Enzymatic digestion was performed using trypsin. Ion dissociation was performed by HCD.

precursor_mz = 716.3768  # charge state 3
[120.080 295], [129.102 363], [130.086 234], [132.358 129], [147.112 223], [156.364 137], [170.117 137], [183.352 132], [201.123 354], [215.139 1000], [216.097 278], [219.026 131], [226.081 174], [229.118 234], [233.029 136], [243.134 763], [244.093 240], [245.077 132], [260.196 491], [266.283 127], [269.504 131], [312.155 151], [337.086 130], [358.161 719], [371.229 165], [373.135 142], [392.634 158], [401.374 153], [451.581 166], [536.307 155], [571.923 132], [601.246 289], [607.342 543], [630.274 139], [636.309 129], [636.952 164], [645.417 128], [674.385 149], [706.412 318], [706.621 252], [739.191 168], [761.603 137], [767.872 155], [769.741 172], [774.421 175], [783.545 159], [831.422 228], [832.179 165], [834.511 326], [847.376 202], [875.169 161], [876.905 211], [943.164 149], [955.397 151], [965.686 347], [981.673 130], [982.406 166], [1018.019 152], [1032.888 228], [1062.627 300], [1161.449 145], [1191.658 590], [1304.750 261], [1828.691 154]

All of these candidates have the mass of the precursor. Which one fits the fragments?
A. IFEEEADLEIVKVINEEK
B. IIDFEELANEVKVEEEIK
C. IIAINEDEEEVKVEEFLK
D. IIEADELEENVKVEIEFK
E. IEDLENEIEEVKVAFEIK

Answer: E

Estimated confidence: 99%
Identified fragments: 147.112 y1, 260.196 y2, 536.307 y4, 607.342 y5, 706.412 y6, 834.511 y7, 1062.627 y9, 1191.658 y10, 1304.750 y11, 774.421 y13^2+, 243.134 b2, 358.161 b3, 129.102 y1-H2O, 130.086 y1-NH3, 371.229 y3-H2O, 215.139 a2, 201.123 int(DL-CO), 216.097 int(EN-CO), 226.081 int(EN-H2O), 229.118 int(DL), 244.093 int(EN), 245.077 int(ED), 373.135 int(ENE), 120.080 Imm-F